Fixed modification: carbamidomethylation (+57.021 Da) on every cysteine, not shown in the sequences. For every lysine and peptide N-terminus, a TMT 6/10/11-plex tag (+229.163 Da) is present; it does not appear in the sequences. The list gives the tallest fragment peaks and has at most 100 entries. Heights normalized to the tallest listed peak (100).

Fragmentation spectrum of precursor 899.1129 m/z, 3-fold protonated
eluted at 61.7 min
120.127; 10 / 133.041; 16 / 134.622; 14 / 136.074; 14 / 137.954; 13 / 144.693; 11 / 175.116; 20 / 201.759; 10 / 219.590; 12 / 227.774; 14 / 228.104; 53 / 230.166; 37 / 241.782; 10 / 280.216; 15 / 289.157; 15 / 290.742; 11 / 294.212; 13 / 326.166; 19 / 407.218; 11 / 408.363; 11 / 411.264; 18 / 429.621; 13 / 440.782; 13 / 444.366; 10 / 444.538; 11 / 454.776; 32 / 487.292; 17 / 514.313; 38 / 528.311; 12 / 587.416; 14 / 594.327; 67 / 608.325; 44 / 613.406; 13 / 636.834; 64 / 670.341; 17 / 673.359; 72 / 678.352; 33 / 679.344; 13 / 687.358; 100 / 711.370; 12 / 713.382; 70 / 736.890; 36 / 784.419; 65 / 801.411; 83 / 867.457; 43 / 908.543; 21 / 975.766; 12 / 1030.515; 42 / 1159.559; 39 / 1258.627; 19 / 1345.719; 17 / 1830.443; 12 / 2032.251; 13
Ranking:
1. KAYSFCGTVEYM(ox)APEVVNR: confident, 99%
Modifications: oxidation on M12; Calculated monoisotopic mass: 2694.3551 Da; Mass error: -14.2 ppm; Explained intensity: 63%; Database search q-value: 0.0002; Order taken from the database: A2-Y3, Y11-M12, P14-E15
Peak assignments:
- 133.041: imm. C(cam)
- 136.074: imm. Y
- 175.116: y1
- 230.166: cleaved tag
- 289.157: y2
- 294.212: b1^2+
- 326.166: int PEV
- 411.264: b3^2+
- 454.776: b4^2+
- 487.292: y4
- 528.311: b5^2+
- 587.416: b1
- 608.325: b6^2+
- 636.834: b7^2+
- 678.352: b8-18^2+
- 687.358: b8^2+
- 713.382: y6
- 736.890: b9^2+
- 784.419: y7
- 801.411: b10^2+
- 867.457: y8-64
- 908.543: b4
- 1030.515: y9-64
- 1159.559: y10-64
- 1258.627: y11-64

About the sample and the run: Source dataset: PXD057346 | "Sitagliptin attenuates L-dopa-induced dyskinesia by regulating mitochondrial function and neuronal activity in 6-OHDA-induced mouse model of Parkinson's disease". organism=Mus musculus. The sample: run type: fraction series; material: striatum; mixed conditions: vehicle + L-dopa and sitagliptin + L-dopa; fraction: fraction 11. Protease: trypsin. The measurements used Orbitrap Exploris 240 as the mass spectrometer and HCD for fragmentation.